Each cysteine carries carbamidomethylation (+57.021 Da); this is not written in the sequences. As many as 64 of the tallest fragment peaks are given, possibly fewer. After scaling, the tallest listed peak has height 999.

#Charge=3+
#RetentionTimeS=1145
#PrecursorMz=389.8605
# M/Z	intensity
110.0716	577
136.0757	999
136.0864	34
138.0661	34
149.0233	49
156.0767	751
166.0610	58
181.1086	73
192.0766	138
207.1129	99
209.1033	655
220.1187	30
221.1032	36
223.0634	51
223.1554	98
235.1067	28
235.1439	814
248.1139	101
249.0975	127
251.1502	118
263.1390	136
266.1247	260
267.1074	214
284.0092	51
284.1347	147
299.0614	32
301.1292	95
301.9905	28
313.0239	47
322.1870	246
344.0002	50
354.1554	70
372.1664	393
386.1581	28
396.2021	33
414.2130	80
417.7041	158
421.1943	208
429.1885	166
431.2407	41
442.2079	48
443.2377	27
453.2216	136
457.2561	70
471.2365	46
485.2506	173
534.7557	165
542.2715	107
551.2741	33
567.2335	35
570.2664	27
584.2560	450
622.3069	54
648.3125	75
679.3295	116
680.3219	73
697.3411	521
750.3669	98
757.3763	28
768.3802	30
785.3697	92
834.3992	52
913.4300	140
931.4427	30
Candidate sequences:
- VYAHIYHQH	near certain, 99%
Modifications: none | Molecular formula: C55H74N16O13 | Bonds covered: 8 of 8 | Stretches of unproven order: none
Marked peaks:
156.08 → y1
284.13 → y2
421.19 → y3
584.26 → y4
697.34 → y5
834.40 → y6
417.70 → y6^2
453.22 → y7^2
534.76 → y8^2
263.14 → b2
471.24 → b4
138.07 → y1-H2O
266.12 → y2-H2O
267.11 → y2-NH3
567.23 → y4-NH3
680.32 → y5-NH3
235.14 → a2
443.24 → a4
181.11 → internal AH-CO
207.11 → internal YA-CO
209.10 → internal AH
223.16 → internal HI-CO
235.11 → internal YA
251.15 → internal HI
301.13 → internal YH
322.19 → internal AHI
372.17 → internal YAH
414.21 → internal HIY
429.19 → internal YHQ
485.25 → internal YAHI
542.27 → internal IYHQ
551.27 → internal HIYH
110.07 → imm H
136.08 → imm Y

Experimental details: The sample was sourced from Homo sapiens. Method used for fragmentation: HCD.